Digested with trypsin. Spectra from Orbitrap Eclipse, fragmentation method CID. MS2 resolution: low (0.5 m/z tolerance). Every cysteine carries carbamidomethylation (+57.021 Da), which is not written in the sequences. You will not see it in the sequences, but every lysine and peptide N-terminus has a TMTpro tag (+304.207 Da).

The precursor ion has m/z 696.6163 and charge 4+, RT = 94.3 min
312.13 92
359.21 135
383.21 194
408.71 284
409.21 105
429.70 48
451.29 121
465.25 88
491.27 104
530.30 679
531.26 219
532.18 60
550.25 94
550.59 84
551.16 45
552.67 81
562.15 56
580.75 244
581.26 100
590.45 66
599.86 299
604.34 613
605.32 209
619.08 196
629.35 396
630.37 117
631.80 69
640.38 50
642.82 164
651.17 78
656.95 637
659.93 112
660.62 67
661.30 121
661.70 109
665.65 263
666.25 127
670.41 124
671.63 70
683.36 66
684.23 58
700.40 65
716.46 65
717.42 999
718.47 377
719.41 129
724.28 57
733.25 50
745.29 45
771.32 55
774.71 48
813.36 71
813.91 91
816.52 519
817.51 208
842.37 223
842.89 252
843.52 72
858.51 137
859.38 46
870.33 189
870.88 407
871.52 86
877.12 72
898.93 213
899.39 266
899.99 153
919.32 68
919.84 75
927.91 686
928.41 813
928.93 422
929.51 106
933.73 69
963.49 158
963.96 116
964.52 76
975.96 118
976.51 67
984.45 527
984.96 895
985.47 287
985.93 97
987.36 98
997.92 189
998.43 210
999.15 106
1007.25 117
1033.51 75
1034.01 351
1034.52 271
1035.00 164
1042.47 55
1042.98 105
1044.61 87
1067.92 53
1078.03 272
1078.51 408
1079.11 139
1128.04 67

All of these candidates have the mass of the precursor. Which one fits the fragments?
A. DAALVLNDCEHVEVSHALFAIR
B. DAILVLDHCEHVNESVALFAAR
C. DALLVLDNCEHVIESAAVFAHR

(C)
Counting the matched b and y ions gives 7 for A, 17 for B and 33 for C.

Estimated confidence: almost certain, 99%
Peak annotations:
m/z 312.13: y2 +HR
m/z 383.21: y3 +A
m/z 530.30: y4 +F
m/z 629.35: y5 +V
m/z 700.40: y6 +A
m/z 771.32: y7 +A
m/z 858.51: y8 +S
m/z 429.70: y8 2+
m/z 987.36: y9 +E
m/z 813.36: y14 2+
m/z 870.88: y15 2+ +N
m/z 928.41: y16 2+ +D
m/z 984.96: y17 2+ +L
m/z 656.95: y17 3+
m/z 1034.01: y18 2+ +V
m/z 491.27: b2 +DA
m/z 604.34: b3 +L
m/z 717.42: b4 +L
m/z 816.52: b5 +V
m/z 1044.61: b7 +LD
m/z 842.89: b12 2+
m/z 898.93: b13 2+ +I
m/z 963.49: b14 2+ +E
m/z 1007.25: b15 2+ +S
m/z 1042.47: b16 2+ +A
m/z 1078.51: b17 2+ +A
m/z 683.36: y6-NH3
m/z 531.26: y4 iso1
m/z 605.32: b3 iso1
m/z 630.37: y5 iso1
m/z 718.47: b4 iso1
m/z 817.51: b5 iso1
m/z 859.38: y8 iso1